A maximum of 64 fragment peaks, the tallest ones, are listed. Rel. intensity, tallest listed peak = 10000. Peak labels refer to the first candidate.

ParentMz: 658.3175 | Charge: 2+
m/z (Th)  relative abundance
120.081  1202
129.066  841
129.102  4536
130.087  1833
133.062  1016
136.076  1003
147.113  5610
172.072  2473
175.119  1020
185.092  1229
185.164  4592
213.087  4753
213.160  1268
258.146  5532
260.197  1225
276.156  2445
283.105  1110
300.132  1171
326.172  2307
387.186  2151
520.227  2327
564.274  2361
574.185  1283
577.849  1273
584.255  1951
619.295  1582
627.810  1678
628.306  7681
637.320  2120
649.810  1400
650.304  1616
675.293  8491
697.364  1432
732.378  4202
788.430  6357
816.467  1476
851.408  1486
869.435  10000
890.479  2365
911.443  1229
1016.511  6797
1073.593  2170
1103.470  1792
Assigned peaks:
147.113	y1+ +K
276.156	y2+ +E
520.227	y4+ +DE
619.295	y5+ +V
732.378	y6+ +L
869.435	y7+ +H
1016.511	y8+ +F
172.072	b1+ +(carb)-Q
300.132	b2+ +Q
584.255	b4+ +FH
911.443	b7+ +LVD
129.102	y1-H2O+
130.087	y1-NH3+
258.146	y2-H2O+
387.186	y3-H2O+
564.274	y9-NH3++
283.105	b2-NH3+
649.810	p-NH3++
185.164	internal-LV-CO
213.160	internal-LV
120.081	immonium F
Leading candidate: (carb)-QQFHLVDEEK [0.85]
Modified residues: carbamylation on the N-terminus; Chemical formula: C57H86N16O20; Monoisotopic mass: 1314.6204 Da; Precursor error: +0.0 ppm; Bond coverage: 9 of 9; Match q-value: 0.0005; Observed mass: 1314.620 Da

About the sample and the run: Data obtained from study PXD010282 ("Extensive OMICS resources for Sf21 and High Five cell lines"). Species in the dataset: Spodoptera frugiperda and Trichoplusia ni. Sample conditions: strain: High Five; material: cells; extract: tryptic peptides, high pH reversed-phase prefractionated; method: MaxQuant Andromeda peak list, HCD FTMS. Enzymatic digestion was performed using trypsin. Where isotope peaks gave a fragment's charge, it was converted to its singly charged m/z.